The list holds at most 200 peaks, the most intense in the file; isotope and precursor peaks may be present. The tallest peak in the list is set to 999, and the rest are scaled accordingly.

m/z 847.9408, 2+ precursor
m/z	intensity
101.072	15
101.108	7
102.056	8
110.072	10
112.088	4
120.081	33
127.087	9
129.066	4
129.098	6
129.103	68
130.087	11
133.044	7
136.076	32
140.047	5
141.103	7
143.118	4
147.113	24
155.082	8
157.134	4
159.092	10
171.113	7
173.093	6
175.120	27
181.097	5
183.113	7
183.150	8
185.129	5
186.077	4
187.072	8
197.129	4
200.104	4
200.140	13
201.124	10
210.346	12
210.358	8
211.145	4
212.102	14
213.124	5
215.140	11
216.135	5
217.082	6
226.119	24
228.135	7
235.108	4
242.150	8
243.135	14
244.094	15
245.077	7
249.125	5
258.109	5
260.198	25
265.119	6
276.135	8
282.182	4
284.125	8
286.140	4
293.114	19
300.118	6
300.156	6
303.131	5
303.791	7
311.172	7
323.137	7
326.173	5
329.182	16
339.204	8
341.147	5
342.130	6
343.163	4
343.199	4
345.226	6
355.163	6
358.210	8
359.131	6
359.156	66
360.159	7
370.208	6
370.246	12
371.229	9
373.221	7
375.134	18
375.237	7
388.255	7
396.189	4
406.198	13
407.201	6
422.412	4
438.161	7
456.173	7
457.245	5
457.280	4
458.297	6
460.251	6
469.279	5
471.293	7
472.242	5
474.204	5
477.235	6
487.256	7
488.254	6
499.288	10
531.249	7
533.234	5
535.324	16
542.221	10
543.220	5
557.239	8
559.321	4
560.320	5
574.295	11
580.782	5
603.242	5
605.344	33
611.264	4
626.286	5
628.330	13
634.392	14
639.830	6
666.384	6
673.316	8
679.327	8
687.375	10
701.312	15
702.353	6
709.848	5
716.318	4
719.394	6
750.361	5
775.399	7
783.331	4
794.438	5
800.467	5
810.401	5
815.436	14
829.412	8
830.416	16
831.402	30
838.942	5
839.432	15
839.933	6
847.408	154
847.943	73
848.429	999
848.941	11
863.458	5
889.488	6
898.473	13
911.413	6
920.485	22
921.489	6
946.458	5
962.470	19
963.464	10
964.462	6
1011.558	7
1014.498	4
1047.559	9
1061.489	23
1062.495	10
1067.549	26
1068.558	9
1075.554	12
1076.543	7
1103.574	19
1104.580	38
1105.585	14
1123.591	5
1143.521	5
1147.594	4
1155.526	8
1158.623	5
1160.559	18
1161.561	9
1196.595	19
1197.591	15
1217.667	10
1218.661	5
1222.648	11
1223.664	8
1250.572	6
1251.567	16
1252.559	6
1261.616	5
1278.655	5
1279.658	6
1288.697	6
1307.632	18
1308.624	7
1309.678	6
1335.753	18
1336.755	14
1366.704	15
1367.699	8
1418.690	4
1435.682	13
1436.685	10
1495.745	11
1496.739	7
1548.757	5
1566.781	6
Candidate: KAEGLEFGNDVFQIK (confidence 0.99)
Matched intensity: 23%
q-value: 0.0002
Measured neutral mass: 1693.867 Da
Peaks accounted for: immonium Q 101.072, a1 101.108, immonium E 102.056, immonium F 120.081, y1-18 129.103, y1-17 130.087, y1 147.113, b2-17 183.113, b2 200.140, internal-AEG 258.109, y2 260.198, internal-EGL 300.156, b3-18 311.172, b3 329.182, y3-18 370.246, y3-17 371.229, y3 388.255, a5 471.293, b5 499.288, b10^2 531.249, y4 535.324, b11^2 580.782, b6 628.330, y5 634.392, b7 775.399, p-18^2 838.942, p-17^2 839.432, p-17^2 13C 839.933, p^2 847.943, y7 863.458, y8 920.485, y8 13C 921.489, b9 946.458, b10 1061.489, b10 13C 1062.495, y9 1067.549, y9 13C 1068.558, b11 1160.559, b11 13C 1161.561, y10 1196.595, y10 13C 1197.591, b12 1307.632, b12 13C 1308.624, y11 1309.678, y12 1366.704, y12 13C 1367.699, b13 1435.682, b13 13C 1436.685, y13 1495.745, y13 13C 1496.739, b14 1548.757, y14 1566.781

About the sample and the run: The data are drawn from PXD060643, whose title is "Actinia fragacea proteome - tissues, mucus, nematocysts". organism=Actinia fragacea. Sample conditions: extract: SDT buffer protein extract, trypsin digest. Protease used: trypsin. MS/MS on Q Exactive HF, fragmentation by HCD.